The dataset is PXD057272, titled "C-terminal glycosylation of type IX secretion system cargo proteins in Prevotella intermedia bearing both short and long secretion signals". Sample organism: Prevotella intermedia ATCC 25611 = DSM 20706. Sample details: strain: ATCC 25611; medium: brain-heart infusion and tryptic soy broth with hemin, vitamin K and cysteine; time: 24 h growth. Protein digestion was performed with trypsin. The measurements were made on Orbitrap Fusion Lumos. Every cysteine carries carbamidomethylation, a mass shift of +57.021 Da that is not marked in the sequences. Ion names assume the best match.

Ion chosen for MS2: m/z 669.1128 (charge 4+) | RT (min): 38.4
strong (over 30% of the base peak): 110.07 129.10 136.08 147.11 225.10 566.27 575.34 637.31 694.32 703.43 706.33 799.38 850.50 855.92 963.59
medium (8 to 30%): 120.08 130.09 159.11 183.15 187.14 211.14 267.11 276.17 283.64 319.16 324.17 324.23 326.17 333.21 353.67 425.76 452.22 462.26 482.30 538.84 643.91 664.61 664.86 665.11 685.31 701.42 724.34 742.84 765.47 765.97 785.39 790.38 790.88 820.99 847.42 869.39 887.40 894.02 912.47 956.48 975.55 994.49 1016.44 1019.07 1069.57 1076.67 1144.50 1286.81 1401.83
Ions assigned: y7 (850.50), b12²⁺ (694.32), y1-H2O (129.10), immonium H (110.07), y5 (575.34), y8 (963.59), b15²⁺ (855.92), y6 (703.43), b14²⁺ (799.38), immonium Y (136.08), b5 (566.27), b2 (225.10), b7-H2O (706.33), b6 (637.31), y1 (147.11), b7 (724.34), y9 (1076.67), prec-NH3⁴⁺ (664.86), y11²⁺ (643.91), b4 (452.22), y11 (1286.81), b13²⁺ (742.84), y7²⁺ (425.76), b9 (1016.44), b12-H2O²⁺ (685.31), immonium F (120.08), y1-NH3 (130.09), y4 (462.26), b10 (1144.50), b8 (887.40), y3 (333.21), y13²⁺ 13C (765.97), b16²⁺ (912.47), y12²⁺ (701.42), y14-NH3²⁺ (820.99), int(PL) (211.14), prec-NH3⁴⁺ 13C (665.11), b14-NH3²⁺ (790.88), y13²⁺ (765.47), prec-H2O⁴⁺ (664.61), b3 (324.17), y17²⁺ (1019.07), y12 (1401.83), b5²⁺ (283.64), b8-H2O (869.39), int(PLL) (324.23), b7-H2O²⁺ (353.67), b15-NH3²⁺ (847.42), y15²⁺ (894.02), int(DPL) (326.17), y8²⁺ (482.30), y16²⁺ (975.55), b6²⁺ (319.16), int(FK) (276.17), y9²⁺ (538.84), int(PL-CO) (183.15), b14-H2O²⁺ (790.38)
Rank 1: HSVQNASYEQKDPLLIFKLESVK
Estimated probability: 99%
Also possible: nothing close
PTMs: none | Chemical formula: C121H193N31O37 | Calculated mass: 2672.4174 Da | Precursor error: +1.8 ppm | Intensity explained: 95% | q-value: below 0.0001 | Protein: Protein translocase subunit SecA (secA, A0A0T7APW0) | Organism: Prevotella intermedia | Order not shown by the fragments: H1-S2, S21-V22